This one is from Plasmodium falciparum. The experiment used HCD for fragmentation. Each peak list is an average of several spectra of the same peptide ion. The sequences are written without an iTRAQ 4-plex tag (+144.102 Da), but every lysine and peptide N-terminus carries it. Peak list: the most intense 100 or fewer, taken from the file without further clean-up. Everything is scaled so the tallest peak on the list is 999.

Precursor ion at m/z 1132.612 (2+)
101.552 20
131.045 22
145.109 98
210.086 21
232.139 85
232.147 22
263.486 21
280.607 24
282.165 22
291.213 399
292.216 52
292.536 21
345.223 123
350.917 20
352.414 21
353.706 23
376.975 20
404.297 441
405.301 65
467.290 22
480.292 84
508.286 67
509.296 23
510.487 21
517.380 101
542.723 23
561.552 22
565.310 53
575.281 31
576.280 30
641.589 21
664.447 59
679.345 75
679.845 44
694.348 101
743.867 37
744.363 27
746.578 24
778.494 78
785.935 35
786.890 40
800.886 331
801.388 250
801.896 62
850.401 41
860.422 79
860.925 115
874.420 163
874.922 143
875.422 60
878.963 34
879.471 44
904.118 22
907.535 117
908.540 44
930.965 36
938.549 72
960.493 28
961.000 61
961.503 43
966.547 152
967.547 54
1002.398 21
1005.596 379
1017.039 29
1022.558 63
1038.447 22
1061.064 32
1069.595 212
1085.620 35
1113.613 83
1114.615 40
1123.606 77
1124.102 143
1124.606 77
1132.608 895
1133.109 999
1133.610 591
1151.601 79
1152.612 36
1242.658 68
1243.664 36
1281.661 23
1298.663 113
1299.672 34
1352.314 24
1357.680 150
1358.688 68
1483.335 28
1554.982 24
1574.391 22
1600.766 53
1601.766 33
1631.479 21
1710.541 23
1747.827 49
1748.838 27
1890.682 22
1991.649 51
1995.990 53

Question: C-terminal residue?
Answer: K, lysine.

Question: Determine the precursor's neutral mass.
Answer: 2263.209 Da, the result of (m/z minus 1.00728) times 2.

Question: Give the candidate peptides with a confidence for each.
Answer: SIYGEKFEDENFILK
Posterior probability: 99%

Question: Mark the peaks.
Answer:
145.109 → intact tag
232.139 → b1
291.213 → y1
292.216 → y1 M+1
345.223 → b2
404.297 → y2
405.301 → y2 M+1
480.292 → a3
508.286 → b3
509.296 → b3 M+1
517.380 → y3
565.310 → b4
664.447 → y4
679.345 → b9^2+
679.845 → b9^2+ M+1
694.348 → b5
743.867 → b10^2+
744.363 → b10^2+ M+1
778.494 → y5
785.935 → y10^2+
800.886 → b11^2+
801.388 → b11^2+ M+1
801.896 → b11^2+ M+2
874.420 → b12^2+
874.922 → b12^2+ M+1
875.422 → b12^2+ M+2
878.963 → y12^2+
879.471 → y12^2+ M+1
907.535 → y6
908.540 → y6 M+1
930.965 → b13^2+
938.549 → a6
960.493 → y13^2+
961.000 → y13^2+ M+1
961.503 → y13^2+ M+2
966.547 → b6
967.547 → b6 M+1
1017.039 → y14^2+
1022.558 → y7
1085.620 → a7
1113.613 → b7
1114.615 → b7 M+1
1123.606 → precursor-H2O^2+
1124.102 → precursor-NH3^2+
1124.606 → precursor-NH3^2+ M+1
1132.608 → precursor^2+
1133.109 → precursor^2+ M+1
1133.610 → precursor^2+ M+2
1151.601 → y8
1152.612 → y8 M+1
1242.658 → b8
1243.664 → b8 M+1
1298.663 → y9
1299.672 → y9 M+1
1357.680 → b9
1358.688 → b9 M+1
1600.766 → b11
1601.766 → b11 M+1
1747.827 → b12
1748.838 → b12 M+1